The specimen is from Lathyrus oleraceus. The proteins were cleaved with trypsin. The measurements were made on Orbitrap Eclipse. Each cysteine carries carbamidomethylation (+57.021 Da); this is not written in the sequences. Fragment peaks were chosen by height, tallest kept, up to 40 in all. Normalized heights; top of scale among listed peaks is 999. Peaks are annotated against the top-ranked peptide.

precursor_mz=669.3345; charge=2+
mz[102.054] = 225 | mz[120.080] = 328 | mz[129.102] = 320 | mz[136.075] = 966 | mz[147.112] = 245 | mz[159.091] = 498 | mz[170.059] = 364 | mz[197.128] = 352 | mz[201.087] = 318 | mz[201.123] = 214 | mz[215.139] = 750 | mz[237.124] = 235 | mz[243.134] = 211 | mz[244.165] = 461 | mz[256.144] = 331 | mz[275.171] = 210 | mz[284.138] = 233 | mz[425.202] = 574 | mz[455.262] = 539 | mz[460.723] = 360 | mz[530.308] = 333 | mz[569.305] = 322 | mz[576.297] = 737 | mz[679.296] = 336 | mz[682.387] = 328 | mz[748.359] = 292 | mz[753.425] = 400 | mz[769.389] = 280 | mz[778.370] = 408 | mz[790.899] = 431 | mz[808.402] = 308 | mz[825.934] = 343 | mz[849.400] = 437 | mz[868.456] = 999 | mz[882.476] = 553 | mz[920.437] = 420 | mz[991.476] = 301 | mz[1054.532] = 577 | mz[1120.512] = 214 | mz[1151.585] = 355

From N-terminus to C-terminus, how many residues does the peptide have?
11 residues.

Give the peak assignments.
y1 = 147.112; y2 = 244.165; y4 = 455.262; y5 = 569.305; y6 = 682.387; y7 = 753.425; y8 = 868.456; y9 = 1054.532; y10 = 1151.585; y10²⁺ = 576.297; b2 = 284.138; y1-H2O = 129.102; a2 = 256.144; imm W = 159.091

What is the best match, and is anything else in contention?
* WPWDALNPNPK (prob. 99%)

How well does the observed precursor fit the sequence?
A theoretical m/z of 669.3355 puts the error at -1.5 ppm.